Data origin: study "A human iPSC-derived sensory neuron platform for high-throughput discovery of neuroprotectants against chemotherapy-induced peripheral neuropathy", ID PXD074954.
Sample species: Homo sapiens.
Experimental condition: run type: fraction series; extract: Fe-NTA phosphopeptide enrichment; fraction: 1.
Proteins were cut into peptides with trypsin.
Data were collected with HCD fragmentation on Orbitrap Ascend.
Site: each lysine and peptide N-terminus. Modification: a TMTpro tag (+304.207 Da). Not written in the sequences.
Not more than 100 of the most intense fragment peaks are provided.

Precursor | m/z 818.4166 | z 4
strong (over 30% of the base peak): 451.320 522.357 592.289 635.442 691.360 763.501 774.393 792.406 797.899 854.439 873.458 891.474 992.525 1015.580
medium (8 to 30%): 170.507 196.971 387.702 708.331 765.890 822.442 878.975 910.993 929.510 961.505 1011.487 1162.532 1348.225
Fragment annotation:
y1 +K	451.320
y2 +A	522.357
y3 +I	635.442
y4 +Q	763.501
y6 +DH	1015.580
y11²⁺	797.899
y12²⁺ +L	854.439
y14²⁺ +TI	961.505
b3 +DGD	592.289
b4 +V	691.360
b5 +T	792.406
b6 +V	891.474
b7 +T	992.525
y12-CH4SO²⁺	822.442
y14-CH4SO²⁺	929.510
b5-H2O	774.393
b6-H2O	873.458
Leading candidate: DGDVTVTNDGATILSMM[Oxidation]DVDHQIAK
Est. probability: 0.55
Other possibilities: DGDVTVTNDGATILSM[Oxidation]MDVDHQIAK [0.40]
The doubt is over which residue is modified.
Organism: Homo sapiens